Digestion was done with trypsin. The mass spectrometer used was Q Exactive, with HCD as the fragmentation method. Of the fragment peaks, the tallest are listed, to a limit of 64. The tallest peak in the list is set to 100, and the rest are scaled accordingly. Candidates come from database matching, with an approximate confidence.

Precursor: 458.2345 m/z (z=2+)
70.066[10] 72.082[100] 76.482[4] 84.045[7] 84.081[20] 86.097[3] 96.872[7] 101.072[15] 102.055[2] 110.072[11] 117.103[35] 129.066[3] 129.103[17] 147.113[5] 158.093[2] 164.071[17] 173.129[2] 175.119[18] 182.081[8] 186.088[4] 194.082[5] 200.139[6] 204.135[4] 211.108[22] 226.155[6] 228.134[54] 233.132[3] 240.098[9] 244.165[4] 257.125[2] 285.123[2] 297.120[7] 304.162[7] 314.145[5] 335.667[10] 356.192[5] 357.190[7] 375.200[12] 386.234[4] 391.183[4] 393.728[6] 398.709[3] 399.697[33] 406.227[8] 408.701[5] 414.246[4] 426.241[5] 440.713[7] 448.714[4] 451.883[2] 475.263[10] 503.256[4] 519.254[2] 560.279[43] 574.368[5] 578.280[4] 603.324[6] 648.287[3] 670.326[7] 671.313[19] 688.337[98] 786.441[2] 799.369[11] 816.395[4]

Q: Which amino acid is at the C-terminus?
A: Arginine, written R.

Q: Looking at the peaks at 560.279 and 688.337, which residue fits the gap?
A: They sit 128.058 apart, and that matches glutamine (Q) (residue mass 128.059).

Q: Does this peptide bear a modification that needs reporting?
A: No modification to report.

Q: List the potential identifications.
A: VQQGQAER (secure)

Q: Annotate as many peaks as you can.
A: 175.119 is y1+ +R; 304.162 is y2+ +E; 375.200 is y3+ +A; 503.256 is y4+ +Q; 560.279 is y5+ +G; 688.337 is y6+ +Q; 816.395 is y7+ +Q; 408.701 is y7++; 228.134 is b2+ +VQ; 356.192 is b3+ +Q; 158.093 is y1-NH3+; 357.190 is y3-H2O+; 670.326 is y6-H2O+; 671.313 is y6-NH3+; 335.667 is y6-H2O++; 799.369 is y7-NH3+; 399.697 is y7-H2O++; 211.108 is b2-NH3+; 200.139 is a2+; 186.088 is QG internal; 257.125 is QQ internal; 314.145 is QQG internal; 72.082 is V immonium; 84.045 is E-H2O immonium; 101.072 is Q immonium; 102.055 is E immonium